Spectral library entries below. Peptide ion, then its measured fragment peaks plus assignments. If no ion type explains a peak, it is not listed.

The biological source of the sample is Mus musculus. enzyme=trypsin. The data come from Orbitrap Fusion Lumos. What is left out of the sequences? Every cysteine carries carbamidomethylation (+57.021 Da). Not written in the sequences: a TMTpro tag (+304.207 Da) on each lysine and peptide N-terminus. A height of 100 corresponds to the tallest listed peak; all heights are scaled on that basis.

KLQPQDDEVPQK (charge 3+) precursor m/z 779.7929
305.217 19 cleaved tag
425.803 13 b2^2+
451.322 35 y1
489.836 35 b3^2+
579.381 12 y2
585.220 10 int. PQDDE
659.907 15 b6^2+
676.433 100 y3
717.410 17 b7^2+
737.528 15 b1
781.939 19 b8^2+
978.664 22 b3
Confidence: 0.99

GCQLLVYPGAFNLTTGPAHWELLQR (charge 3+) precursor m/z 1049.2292
110.072 34 immonium H
120.082 17 immonium F
136.076 34 immonium Y
155.082 11 int. PG
159.093 28 immonium W
175.120 21 y1
226.119 22 int. PGA
316.132 9 int. WE
487.234 14 int. PGAFN
522.265 13 b2
529.351 13 y4
603.827 9 y10^2+
622.325 8 a3
650.326 74 b3
763.415 100 b4
844.469 34 y6
876.499 94 b5
975.568 75 b6
981.538 14 y7
1138.631 25 b7
1149.632 24 y9
1206.652 24 y10
1307.698 23 y11
1408.750 25 y12
Confidence: 0.99